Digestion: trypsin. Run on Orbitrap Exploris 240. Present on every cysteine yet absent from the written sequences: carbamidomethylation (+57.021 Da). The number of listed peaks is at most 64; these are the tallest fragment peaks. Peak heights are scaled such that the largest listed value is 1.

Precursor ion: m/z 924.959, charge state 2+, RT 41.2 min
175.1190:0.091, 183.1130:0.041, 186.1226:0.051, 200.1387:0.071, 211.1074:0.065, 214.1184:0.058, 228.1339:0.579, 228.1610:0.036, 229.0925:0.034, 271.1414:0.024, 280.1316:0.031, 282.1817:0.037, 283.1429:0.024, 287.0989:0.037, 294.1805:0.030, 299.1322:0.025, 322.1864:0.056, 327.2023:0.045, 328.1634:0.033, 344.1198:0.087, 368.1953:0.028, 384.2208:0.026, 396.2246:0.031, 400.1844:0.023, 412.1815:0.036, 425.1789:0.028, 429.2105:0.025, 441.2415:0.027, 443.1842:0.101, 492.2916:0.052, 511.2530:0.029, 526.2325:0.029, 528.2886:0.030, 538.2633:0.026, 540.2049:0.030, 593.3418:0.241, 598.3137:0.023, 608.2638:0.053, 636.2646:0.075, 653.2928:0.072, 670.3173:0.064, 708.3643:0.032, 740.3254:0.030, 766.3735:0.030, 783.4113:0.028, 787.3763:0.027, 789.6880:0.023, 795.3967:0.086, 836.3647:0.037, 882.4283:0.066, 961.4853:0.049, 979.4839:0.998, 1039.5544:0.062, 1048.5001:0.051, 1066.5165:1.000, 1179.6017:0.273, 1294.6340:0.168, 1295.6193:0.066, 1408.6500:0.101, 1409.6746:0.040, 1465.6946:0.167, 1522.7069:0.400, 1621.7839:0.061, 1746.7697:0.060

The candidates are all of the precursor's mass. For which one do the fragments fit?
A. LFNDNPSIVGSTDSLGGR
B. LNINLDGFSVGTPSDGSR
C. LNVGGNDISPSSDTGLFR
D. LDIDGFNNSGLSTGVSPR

It is C, LNVGGNDISPSSDTGLFR. The number of matched b and y ions is 1 for A, 3 for B, 21 for C and 1 for D.

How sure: 99%
Peaks accounted for: 175.1190 is y1, 322.1864 is y2, 492.2916 is y4, 593.3418 is y5, 708.3643 is y6, 795.3967 is y7, 882.4283 is y8, 979.4839 is y9, 1066.5165 is y10, 1179.6017 is y11, 1294.6340 is y12, 1408.6500 is y13, 1465.6946 is y14, 1522.7069 is y15, 1621.7839 is y16, 228.1339 is b2, 327.2023 is b3, 384.2208 is b4, 441.2415 is b5, 670.3173 is b7, 783.4113 is b8, 961.4853 is y9-H2O, 1048.5001 is y10-H2O, 211.1074 is b2-NH3, 538.2633 is b6-NH3, 653.2928 is b7-NH3, 766.3735 is b8-NH3, 200.1387 is a2, 186.1226 is int(NV-CO), 214.1184 is int(NV), 229.0925 is int(GGN), 271.1414 is int(NVG), 287.0989 is int(GND), 328.1634 is int(NVGG), 344.1198 is int(GGND), 400.1844 is int(GNDI)